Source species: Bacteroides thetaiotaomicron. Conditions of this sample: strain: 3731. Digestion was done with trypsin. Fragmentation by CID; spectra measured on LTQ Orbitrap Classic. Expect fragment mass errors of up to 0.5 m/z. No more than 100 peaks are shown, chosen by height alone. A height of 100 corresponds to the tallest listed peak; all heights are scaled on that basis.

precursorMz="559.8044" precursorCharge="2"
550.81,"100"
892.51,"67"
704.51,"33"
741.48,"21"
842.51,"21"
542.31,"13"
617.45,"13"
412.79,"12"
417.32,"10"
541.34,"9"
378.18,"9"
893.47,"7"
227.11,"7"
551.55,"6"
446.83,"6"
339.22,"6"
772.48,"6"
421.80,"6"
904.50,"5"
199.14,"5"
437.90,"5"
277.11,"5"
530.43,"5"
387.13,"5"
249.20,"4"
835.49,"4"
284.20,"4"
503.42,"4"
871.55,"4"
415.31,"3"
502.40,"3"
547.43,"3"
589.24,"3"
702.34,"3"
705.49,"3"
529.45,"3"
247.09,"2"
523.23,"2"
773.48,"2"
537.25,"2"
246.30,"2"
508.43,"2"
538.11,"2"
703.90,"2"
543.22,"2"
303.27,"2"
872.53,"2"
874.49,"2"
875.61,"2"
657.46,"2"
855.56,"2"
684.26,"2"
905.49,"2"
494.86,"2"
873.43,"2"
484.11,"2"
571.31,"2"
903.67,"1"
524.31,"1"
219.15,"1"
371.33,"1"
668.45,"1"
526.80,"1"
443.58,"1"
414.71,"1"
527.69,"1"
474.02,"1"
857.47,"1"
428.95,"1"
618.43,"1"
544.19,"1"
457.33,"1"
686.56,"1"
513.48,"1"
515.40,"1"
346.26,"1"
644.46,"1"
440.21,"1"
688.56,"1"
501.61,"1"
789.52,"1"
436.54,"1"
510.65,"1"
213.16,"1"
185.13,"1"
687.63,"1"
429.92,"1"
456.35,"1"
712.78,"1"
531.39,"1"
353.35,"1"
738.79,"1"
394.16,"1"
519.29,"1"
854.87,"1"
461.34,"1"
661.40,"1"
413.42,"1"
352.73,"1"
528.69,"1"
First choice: LIGMSSLNQR (high)
Mods: none
Mass error: +2.6 ppm
Species: Bacteroides thetaiotaomicron
Measured neutral mass: 1117.594 Da
Stretches of unproven order: N8-R10
Assigned peaks:
m/z 284.20: b3
m/z 415.31: b4
m/z 417.32: y3
m/z 446.83: y8²⁺
m/z 502.40: b5
m/z 503.42: y9²⁺
m/z 530.43: y4
m/z 531.39: y4 isotope
m/z 550.81: p-H2O²⁺
m/z 617.45: y5
m/z 618.43: y5 isotope
m/z 702.34: b7
m/z 704.51: y6
m/z 705.49: y6 isotope
m/z 835.49: y7
m/z 892.51: y8
m/z 893.47: y8 isotope